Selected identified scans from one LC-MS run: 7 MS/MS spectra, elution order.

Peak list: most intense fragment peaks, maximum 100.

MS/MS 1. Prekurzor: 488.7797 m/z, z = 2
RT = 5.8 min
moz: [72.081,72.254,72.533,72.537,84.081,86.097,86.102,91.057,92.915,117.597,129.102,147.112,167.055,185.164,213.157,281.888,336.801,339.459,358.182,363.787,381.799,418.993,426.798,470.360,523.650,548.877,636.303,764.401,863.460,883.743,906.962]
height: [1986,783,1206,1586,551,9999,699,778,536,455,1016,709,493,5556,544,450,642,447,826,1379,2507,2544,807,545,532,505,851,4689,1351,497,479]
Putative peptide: IVSNRPYK
Match probability: 0.90
Mods: none
Molecular formula: C44H73N13O12
Calculated monoisotopic mass: 975.5502 Da
Bond coverage: 3 of 7
Protein's organism: Nitrospira moscoviensis
Precursor neutral mass: 975.545 Da
Order taken from the database: S3-Y7
Annotated peaks: y1 = 147.112, y6 = 764.401, y7 = 863.460, b2 = 213.157, y1-18 = 129.102, a2 = 185.164, int(SNR) = 358.182, imm. V = 72.081, imm. K-17 = 84.081, imm. L/I = 86.097

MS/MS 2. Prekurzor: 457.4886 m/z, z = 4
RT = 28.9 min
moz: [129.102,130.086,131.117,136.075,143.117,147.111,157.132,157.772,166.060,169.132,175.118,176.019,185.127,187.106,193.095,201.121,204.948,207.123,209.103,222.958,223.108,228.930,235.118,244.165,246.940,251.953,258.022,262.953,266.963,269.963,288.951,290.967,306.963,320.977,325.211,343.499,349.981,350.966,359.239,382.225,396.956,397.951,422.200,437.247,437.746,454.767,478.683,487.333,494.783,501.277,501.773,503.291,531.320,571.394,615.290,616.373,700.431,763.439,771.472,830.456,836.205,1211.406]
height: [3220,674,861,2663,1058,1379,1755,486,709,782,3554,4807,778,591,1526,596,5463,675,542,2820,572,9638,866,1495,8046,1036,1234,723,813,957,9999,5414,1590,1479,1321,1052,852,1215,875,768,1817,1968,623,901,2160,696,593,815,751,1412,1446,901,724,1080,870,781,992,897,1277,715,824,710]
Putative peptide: GYHHAAGQPHAEVLALR
Match probability: 0.90
Mods: none
Molecular formula: C81H123N27O22
Calculated monoisotopic mass: 1825.9336 Da
Bond coverage: 7 of 16
Protein's organism: Nitrospira moscoviensis
Precursor neutral mass: 1825.925 Da
Order taken from the database: G1-Q8, V13-L14, A15-L16
Annotated peaks: y1 = 175.118, y3 = 359.239, y5 = 571.394, y6 = 700.431, y7 = 771.472, y8(2+) = 454.767, y9(2+) = 503.291, y9-17(2+) = 494.783, a2 = 193.095, imm. Y = 136.075

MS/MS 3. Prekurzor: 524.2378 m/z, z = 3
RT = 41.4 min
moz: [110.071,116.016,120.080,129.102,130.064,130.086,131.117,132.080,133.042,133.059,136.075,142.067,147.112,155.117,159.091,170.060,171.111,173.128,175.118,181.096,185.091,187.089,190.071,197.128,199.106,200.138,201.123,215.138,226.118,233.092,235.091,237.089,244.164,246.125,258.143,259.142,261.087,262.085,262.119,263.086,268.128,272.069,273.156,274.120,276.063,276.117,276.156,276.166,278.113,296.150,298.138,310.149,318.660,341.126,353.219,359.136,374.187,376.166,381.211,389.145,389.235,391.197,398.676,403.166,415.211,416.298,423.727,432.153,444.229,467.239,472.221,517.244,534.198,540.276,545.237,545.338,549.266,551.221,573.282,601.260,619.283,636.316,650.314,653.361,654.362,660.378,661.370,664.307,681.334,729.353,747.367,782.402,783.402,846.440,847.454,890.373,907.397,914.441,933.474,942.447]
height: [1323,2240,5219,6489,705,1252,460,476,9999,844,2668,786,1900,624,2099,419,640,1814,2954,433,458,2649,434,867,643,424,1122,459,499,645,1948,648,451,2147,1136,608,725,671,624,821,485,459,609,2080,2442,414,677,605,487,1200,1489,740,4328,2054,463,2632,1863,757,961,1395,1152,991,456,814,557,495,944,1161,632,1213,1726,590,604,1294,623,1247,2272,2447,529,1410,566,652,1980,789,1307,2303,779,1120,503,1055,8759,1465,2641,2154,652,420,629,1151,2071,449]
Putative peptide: FKDC(cam)LC(cam)PTC(cam)LEK
Match probability: 0.99
Mods: carbamidomethylation on C4, carbamidomethylation on C6 and carbamidomethylation on C9
Molecular formula: C66H107N17O21S3
Calculated monoisotopic mass: 1569.6990 Da
Bond coverage: 10 of 11
Protein's organism: Nitrospira moscoviensis
Precursor neutral mass: 1569.692 Da
Order taken from the database: F1-K2
Annotated peaks: y1 = 147.112, y2 = 276.156, y3 = 389.235, y4 = 549.266, y5 = 650.314, y6 = 747.367, y6(2+) = 374.187, y7 = 907.397, b2 = 276.166, b3 = 391.197, b4 = 551.221, b4(2+) = 276.117, b5 = 664.307, y1-18 = 129.102, y1-17 = 130.086, y2-18 = 258.143, y6-18 = 729.353, y7-17 = 890.373, b2-17 = 259.142, b4-17 = 534.198, a5 = 636.316, int(C(cam)PT-18) = 341.126, int(C(cam)PT) = 359.136, int(DC(cam)L) = 389.145, int(LC(cam)PT) = 472.221, int(KDC(cam)L) = 517.244, int(PTC(cam)LE) = 601.260, imm. F = 120.080, imm. C(cam) = 133.042
Looks chimeric with: LSWDEIKR, 2+, precursor 523.78. Ions: y1 = 175.118, b2 = 201.123, y3 = 416.298, y4 = 545.338, y6 = 846.440, y7 = 933.474

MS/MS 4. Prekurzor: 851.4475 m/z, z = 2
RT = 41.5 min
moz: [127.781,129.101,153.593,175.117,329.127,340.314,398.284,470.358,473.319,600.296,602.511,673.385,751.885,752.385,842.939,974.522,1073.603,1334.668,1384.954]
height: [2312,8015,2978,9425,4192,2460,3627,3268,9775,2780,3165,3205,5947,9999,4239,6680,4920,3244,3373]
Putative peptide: KAPAC(cam)TVSDLADGLKR
Match probability: 0.90
Mods: carbamidomethylation on C5
Molecular formula: C71H124N22O24S
Calculated monoisotopic mass: 1700.8880 Da
Bond coverage: 6 of 15
Protein's organism: Nitrospira moscoviensis
Precursor neutral mass: 1700.880 Da
Order taken from the database: K1-A2, P3-A4, C5-T6, S8-D12, G13-K15
Annotated peaks: y1 = 175.117, y4 = 473.319, y9 = 974.522, y10 = 1073.603, y12 = 1334.668, y14(2+) = 751.885, y3-18 = 398.284, precursor-17(2+) = 842.939, int(PAC(cam)) = 329.127, y14(2+) iso1 = 752.385

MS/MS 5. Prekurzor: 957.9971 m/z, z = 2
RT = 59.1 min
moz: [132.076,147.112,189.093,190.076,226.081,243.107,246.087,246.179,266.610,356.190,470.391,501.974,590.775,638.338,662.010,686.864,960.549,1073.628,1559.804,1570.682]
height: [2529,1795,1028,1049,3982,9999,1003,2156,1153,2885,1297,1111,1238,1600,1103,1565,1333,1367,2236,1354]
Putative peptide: NQLGENADLLKENMVVK
Match probability: 0.90
Mods: none
Molecular formula: C81H139N23O28S
Calculated monoisotopic mass: 1913.9881 Da
Bond coverage: 6 of 16
Protein's organism: Nitrospira moscoviensis
Precursor neutral mass: 1913.980 Da
Order taken from the database: N1-Q2, G4-D8, L10-V15
Annotated peaks: y1 = 147.112, y2 = 246.179, y8 = 960.549, y9 = 1073.628, y14 = 1559.804, b2 = 243.107, b3 = 356.190, b2-17 = 226.081, int(NM) = 246.087

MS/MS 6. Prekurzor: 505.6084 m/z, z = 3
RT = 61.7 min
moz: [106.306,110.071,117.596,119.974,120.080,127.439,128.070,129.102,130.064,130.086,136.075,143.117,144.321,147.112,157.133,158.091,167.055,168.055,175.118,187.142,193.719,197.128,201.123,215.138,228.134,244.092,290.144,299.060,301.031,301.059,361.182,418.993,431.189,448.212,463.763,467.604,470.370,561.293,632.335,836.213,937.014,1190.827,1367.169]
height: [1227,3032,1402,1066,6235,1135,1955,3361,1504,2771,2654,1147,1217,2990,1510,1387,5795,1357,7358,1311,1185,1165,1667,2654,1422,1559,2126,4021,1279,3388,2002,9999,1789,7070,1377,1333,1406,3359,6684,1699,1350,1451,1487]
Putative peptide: ITVQDNVLAISGER
Match probability: 0.90
Mods: none
Molecular formula: C64H111N19O23
Calculated monoisotopic mass: 1513.8100 Da
Bond coverage: 6 of 13
Protein's organism: Nitrospira moscoviensis
Precursor neutral mass: 1513.803 Da
Order taken from the database: I1-T2, V3-L8, G12-E13
Annotated peaks: y1 = 175.118, y3 = 361.182, y4 = 448.212, y5 = 561.293, y6 = 632.335, b2 = 215.138, y1-17 = 158.091, y4-17 = 431.189, b2-18 = 197.128, a2 = 187.142

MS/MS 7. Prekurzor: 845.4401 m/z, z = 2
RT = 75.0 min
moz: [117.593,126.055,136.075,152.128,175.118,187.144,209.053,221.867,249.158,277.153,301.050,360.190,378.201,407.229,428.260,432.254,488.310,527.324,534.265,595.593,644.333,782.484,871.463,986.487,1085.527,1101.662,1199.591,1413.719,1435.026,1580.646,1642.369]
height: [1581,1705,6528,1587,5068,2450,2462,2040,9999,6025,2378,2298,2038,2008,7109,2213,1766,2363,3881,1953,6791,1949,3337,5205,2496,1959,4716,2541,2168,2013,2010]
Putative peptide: IYTLNVDNLPDAVSR
Match probability: 0.99
Mods: none
Molecular formula: C74H120N20O25
Calculated monoisotopic mass: 1688.8733 Da
Bond coverage: 8 of 14
Protein's organism: Nitrospira moscoviensis
Precursor neutral mass: 1688.866 Da
Order taken from the database: I1-Y2, N5-V6, N8-L9, P10-D11, A12-S14
Annotated peaks: y1 = 175.118, y4 = 432.254, y6 = 644.333, y8 = 871.463, y9 = 986.487, y11 = 1199.591, y13 = 1413.719, b2 = 277.153, b3 = 378.201, b3-18 = 360.190, a2 = 249.158, imm. Y = 136.075

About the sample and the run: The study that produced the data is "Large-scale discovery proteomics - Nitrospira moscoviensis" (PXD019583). Organism: Nitrospira moscoviensis. Conditions of this sample: run type: fraction series; strain: M-1; genome: NZ_CP011801.1; material: cells; medium: NOB mineral salts medium with nitrite; setting: membrane bioreactor, steady state; extract: soluble protein fraction, high pH reversed-phase fractionated; fraction: high pH fraction 4. Enzyme: trypsin. The instrument in this experiment was Q Exactive.